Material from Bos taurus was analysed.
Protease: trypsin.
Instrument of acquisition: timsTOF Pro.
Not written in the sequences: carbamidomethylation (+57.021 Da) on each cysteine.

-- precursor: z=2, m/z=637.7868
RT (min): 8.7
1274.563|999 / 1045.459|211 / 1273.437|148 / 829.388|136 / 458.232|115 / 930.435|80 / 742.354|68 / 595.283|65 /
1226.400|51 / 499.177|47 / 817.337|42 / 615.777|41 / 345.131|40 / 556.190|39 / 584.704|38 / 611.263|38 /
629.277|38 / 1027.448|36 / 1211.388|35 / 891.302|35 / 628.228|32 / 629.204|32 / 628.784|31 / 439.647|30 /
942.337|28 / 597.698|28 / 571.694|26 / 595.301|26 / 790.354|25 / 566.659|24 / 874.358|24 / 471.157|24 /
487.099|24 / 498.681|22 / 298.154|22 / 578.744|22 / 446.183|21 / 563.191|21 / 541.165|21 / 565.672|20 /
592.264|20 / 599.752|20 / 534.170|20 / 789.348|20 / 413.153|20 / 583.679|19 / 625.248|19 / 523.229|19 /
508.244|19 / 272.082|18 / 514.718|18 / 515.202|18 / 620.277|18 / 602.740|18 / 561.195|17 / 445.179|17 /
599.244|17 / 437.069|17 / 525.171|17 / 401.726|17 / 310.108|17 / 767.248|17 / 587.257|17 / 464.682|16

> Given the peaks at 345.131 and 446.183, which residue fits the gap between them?
The spacing of 101.052 matches threonine (T), whose residue mass is 101.048.

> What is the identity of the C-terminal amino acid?
Arginine, R.

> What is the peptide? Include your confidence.
TQDTSFHGPER
Match probability: 99%

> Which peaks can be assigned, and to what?
1274.563: prec; 1045.459: y9; 829.388: y7; 458.232: y4; 930.435: y8; 742.354: y6; 595.283: y5; 817.337: b7; 345.131: b3; 629.277: prec-NH3^2+; 1027.448: y9-H2O; 628.784: prec-H2O^2+; 874.358: b8; 578.744: y10-NH3^2+; 446.183: b4; 789.348: a7; 523.229: y9^2+; 514.718: y9-NH3^2+; 515.202: b5-H2O; 587.257: y10^2+

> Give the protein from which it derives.
MYB binding protein 1a (MYBBP1A, E1BKX3), residues 437 to 447.